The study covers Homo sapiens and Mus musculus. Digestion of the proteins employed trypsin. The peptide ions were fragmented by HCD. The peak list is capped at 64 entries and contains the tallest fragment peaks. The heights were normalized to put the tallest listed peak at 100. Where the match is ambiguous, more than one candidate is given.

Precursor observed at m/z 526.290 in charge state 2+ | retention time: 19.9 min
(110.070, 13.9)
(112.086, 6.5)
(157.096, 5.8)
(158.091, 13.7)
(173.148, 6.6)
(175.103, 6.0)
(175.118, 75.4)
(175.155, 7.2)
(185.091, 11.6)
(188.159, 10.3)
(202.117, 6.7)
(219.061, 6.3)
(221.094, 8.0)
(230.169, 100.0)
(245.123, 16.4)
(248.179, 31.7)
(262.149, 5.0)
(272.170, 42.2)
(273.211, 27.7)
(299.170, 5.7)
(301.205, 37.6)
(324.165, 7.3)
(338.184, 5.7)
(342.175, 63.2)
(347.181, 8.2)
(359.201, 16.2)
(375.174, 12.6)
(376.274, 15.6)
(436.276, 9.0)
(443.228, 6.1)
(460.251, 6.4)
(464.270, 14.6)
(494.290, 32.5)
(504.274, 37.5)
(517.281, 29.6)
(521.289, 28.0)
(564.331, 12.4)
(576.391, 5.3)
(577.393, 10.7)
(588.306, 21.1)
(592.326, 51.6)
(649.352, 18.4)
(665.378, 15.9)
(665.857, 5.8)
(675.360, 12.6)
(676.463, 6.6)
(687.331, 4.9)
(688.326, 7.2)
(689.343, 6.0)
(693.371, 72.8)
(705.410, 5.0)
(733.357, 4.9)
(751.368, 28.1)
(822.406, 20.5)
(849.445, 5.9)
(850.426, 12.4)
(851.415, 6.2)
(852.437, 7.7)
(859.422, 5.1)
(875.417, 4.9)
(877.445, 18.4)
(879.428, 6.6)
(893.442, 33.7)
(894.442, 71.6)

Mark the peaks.
112.086 = immonium R-NH3 | 157.096 = PS-CO internal | 158.091 = y1-NH3 | 175.118 = y1 | 185.091 = PS internal | 230.169 = tag ion | 245.123 = y2-NH3 | 262.149 = y2 | 273.211 = a1 | 301.205 = b1 | 342.175 = y3-NH3 | 359.201 = y3 | 436.276 = a2 | 460.251 = y4 | 464.270 = b2 | 517.281 = prec-H2O 2+ | 521.289 = b3 | 564.331 = a4 | 588.306 = y6 | 592.326 = b4 | 665.378 = a5 | 675.360 = b5-H2O | 693.371 = b5 | 733.357 = y7-H2O | 751.368 = y7

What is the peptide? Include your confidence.
[TMT6plex]-AYGATPSR
P(correct): 0.99